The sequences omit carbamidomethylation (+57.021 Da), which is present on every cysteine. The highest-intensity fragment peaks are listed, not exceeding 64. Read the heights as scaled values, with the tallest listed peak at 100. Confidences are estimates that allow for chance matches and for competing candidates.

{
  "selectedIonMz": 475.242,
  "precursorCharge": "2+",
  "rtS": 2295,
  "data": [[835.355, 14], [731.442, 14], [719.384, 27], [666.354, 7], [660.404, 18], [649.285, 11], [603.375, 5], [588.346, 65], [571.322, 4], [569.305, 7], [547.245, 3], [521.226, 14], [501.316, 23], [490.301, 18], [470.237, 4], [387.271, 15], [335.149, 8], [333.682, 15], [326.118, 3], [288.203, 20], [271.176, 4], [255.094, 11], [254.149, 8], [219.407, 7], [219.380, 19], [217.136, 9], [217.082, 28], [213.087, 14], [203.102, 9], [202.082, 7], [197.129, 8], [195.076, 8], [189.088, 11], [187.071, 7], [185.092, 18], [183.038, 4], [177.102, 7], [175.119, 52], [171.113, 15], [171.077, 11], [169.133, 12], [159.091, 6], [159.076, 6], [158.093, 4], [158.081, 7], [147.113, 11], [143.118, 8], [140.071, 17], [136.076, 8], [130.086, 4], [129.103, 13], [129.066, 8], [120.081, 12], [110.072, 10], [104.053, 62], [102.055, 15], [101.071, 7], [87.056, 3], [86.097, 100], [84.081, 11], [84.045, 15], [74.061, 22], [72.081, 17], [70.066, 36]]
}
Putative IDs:
#1 ETMSNVLR 99%
Mods: none
Theoretical neutral mass: 948.4699 Da
Intensity explained: 49%
Cleavages seen: 6 of 7
Source protein: alpha-glucosidase (Mal-A5, Q5U124)
Order not shown by the fragments: E1-T2
Fragment assignments: {"Imm-V": 72.08, "Imm-T": 74.06, "Imm-E-H2O": 84.05, "Imm-L/I": 86.10, "Imm-N": 87.06, "a1": 102.06, "Imm-M": 104.05, "y1-NH3": 158.09, "y1": 175.12, "int SN": 202.08, "a2": 203.10, "b2-H2O": 213.09, "y2-NH3": 271.18, "y2": 288.20, "y3": 387.27, "y4": 501.32, "y5-NH3": 571.32, "y5": 588.35, "y6": 719.38}

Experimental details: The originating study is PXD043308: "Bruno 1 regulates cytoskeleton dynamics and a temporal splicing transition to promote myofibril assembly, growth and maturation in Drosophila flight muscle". The sample material stems from Drosophila melanogaster. Experimental condition: material: flight muscle. The enzyme used for digestion was trypsin. How were the spectra acquired? On Q Exactive HF, using HCD.